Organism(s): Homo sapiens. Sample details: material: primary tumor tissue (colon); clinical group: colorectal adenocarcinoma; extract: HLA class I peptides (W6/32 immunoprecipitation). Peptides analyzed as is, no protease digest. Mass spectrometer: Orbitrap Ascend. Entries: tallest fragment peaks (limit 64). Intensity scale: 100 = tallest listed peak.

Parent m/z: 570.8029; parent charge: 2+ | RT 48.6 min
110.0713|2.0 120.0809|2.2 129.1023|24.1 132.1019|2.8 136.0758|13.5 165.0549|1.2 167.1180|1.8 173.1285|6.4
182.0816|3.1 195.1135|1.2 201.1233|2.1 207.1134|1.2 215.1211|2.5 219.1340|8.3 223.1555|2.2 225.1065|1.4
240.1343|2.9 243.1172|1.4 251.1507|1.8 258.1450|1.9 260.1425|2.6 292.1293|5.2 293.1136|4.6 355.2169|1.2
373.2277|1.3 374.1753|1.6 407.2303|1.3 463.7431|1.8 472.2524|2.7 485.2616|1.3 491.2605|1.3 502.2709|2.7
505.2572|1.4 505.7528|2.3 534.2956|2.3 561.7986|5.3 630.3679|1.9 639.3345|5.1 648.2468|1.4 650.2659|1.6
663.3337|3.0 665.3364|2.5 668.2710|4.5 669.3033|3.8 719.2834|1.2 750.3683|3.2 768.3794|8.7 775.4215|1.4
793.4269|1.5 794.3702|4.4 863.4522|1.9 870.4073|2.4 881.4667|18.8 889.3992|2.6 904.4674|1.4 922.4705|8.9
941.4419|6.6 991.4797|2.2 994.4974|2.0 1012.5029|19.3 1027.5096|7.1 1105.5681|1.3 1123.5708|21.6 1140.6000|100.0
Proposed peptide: KMIEKYESL (99%)
Modified residues: none
Mass error: +1.4 ppm
Intensity explained: 61%
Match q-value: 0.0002
Protein: Spectrin beta chain, non-erythrocytic 1 (SPTBN1, Q01082)
Location: 302-310
Protein's organism: Homo sapiens
Measured neutral mass: 1139.591 Da
Residues whose order the peaks leave open: none
Peaks accounted for: y1 at 132.1019 | immonium Y at 136.0758 | y2-H2O at 201.1233 | y2 at 219.1340 | b2-NH3 at 243.1172 | b2 at 260.1425 | b3-H2O at 355.2169 | b3 at 373.2277 | int MIE at 374.1753 | b4 at 502.2709 | b8(2+) at 505.2572 | int IEKY at 534.2956 | p-H2O(2+) at 561.7986 | b5 at 630.3679 | y5 at 639.3345 | y6-H2O at 750.3683 | y6 at 768.3794 | b6-H2O at 775.4215 | b6 at 793.4269 | y7-H2O at 863.4522 | y7 at 881.4667 | b7-H2O at 904.4674 | b7 at 922.4705 | y8-H2O at 994.4974 | y8 at 1012.5029 | p at 1140.6000